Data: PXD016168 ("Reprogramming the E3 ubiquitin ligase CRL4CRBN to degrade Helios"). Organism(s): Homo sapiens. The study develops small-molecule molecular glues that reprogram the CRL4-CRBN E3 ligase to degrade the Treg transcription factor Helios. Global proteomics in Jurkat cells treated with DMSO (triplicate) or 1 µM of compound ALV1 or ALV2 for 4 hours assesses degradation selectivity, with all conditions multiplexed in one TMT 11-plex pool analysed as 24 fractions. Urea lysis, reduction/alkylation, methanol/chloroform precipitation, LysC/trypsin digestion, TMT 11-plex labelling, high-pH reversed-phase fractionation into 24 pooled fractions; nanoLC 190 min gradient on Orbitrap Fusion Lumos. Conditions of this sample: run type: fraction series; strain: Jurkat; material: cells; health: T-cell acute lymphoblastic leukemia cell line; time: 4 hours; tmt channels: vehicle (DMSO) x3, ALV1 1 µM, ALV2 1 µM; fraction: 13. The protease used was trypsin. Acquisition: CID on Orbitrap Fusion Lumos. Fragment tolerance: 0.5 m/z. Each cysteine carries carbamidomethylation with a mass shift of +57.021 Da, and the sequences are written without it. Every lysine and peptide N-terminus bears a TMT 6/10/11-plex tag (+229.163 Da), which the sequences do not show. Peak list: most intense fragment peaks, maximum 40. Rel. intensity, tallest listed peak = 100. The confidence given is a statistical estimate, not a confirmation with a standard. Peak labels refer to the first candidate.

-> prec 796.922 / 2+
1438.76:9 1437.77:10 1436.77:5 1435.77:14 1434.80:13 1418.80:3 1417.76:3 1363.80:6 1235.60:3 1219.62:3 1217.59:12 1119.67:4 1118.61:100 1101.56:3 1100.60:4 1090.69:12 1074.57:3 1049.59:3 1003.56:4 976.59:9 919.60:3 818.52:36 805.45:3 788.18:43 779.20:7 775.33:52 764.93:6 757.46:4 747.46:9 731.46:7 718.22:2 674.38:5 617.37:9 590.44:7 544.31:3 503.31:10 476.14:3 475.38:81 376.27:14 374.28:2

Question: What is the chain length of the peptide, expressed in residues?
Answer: Length: 11 residues.

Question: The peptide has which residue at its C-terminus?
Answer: It is lysine (K).

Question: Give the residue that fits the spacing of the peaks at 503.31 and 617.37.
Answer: The gap comes to 114.06. The residue that fits is asparagine (N), residue mass 114.04.

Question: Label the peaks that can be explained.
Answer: 1118.61 b9; 475.38 y2; 775.33 b6; 788.18 precursor-H2O^2; 818.52 y5; 376.27 y1; 1217.59 b10; 1090.69 y8; 503.31 b3; 747.46 a6; 617.37 b4; 976.59 y7; 590.44 y3; 674.38 b5; 1100.60 b9-H2O; 1003.56 b8; 1119.67 b9+i; 757.46 b6-H2O; 919.60 y6; 1219.62 y9; 374.28 b2

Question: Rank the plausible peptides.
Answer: GSENGTPMDVK
Est. probability: 0.99
Could also be: nothing close

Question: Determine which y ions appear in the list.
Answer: y1, y2, y3, y5, y6, y7, y8 and y9.